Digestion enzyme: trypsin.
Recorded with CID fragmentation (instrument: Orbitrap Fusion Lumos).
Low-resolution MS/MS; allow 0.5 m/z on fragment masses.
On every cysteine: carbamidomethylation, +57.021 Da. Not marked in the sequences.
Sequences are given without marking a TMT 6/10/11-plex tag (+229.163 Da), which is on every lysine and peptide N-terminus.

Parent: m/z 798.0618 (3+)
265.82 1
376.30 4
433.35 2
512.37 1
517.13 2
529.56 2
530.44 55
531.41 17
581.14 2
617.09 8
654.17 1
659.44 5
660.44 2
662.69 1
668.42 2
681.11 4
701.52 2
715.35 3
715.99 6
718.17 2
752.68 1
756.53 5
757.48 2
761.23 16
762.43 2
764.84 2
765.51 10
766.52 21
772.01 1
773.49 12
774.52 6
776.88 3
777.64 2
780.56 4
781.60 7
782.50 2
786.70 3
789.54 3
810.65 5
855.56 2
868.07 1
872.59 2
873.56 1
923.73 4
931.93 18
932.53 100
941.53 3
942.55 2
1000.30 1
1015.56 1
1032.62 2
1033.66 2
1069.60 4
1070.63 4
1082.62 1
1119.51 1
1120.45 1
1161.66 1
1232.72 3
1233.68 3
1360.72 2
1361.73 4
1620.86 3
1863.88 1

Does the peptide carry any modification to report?
No.

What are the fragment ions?
376.30: y1, 433.35: y2, 530.44: y3, 659.44: y4, 773.49: y5, 872.59: y6, 1032.62: y7, 581.14: y8++, 668.42: b4, 781.60: b5, 941.53: b6, 1069.60: b7, 1232.72: b8, 617.09: b8++, 1360.72: b9, 681.11: b9++, 761.23: b10++, 810.65: b11++, 931.93: b13++, 756.53: y5-NH3, 531.41: y3 M+1, 660.44: y4 M+1, 757.48: y5-NH3 M+1, 774.52: y5 M+1, 782.50: b5 M+1, 873.56: y6 M+1, 942.55: b6 M+1

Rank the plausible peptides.
TSSYLCQYQCVNEPGK - secure, 99%

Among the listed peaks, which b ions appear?
b4, b5, b6, b7, b8, b9, b10, b11 and b13.